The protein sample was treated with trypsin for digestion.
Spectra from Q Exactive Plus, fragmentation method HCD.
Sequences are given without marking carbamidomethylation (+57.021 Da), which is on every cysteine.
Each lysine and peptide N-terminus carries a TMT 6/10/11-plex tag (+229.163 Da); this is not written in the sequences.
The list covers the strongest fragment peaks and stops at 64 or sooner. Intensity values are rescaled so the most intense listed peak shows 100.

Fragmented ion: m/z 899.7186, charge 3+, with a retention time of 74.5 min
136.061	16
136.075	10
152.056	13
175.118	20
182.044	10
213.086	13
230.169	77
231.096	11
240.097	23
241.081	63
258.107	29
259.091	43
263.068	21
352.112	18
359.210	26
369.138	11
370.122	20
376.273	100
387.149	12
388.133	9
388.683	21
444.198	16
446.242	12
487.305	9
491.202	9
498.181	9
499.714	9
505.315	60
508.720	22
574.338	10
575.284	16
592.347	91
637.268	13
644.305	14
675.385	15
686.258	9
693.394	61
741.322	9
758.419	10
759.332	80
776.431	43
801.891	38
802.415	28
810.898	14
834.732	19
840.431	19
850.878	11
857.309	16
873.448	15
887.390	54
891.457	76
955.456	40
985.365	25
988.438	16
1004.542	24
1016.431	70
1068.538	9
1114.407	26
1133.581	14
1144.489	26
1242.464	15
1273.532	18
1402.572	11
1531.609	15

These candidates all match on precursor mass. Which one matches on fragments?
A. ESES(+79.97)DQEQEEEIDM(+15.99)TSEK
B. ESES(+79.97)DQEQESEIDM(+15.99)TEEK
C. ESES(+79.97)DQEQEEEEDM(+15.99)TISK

A (ESES(+79.97)DQEQEEEIDM(+15.99)TSEK). b and y ions that find a matching peak: 14 for A, 9 for B and 9 for C.

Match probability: 99%
Fragment annotation:
* 230.17 = whole tag
* 231.10 = EE-CO internal
* 240.10 = QE-H2O internal
* 241.08 = EE-H2O internal
* 258.11 = QE internal
* 259.09 = EE internal
* 263.07 = DM(+15.99) internal
* 359.21 = b1
* 369.14 = EQE-H2O internal
* 370.12 = EEE-H2O internal
* 376.27 = y1
* 387.15 = EQE internal
* 388.13 = EEE internal
* 446.24 = b2
* 487.31 = y2-H2O
* 505.32 = y2
* 574.34 = y3-H2O
* 575.28 = b3
* 592.35 = y3
* 644.31 = b4-H3PO4
* 675.39 = y4-H2O
* 693.39 = y4
* 759.33 = b5-H3PO4
* 776.43 = y5-CH4SO
* 840.43 = y5
* 857.31 = b5
* 887.39 = b6-H3PO4
* 891.46 = y6-CH4SO
* 955.46 = y6
* 985.37 = b6
* 1004.54 = y7-CH4SO
* 1016.43 = b7-H3PO4
* 1068.54 = y7
* 1114.41 = b7
* 1133.58 = y8-CH4SO
* 1144.49 = b8-H3PO4
* 1242.46 = b8
* 1273.53 = b9-H3PO4
* 1402.57 = b10-H3PO4
* 1531.61 = b11-H3PO4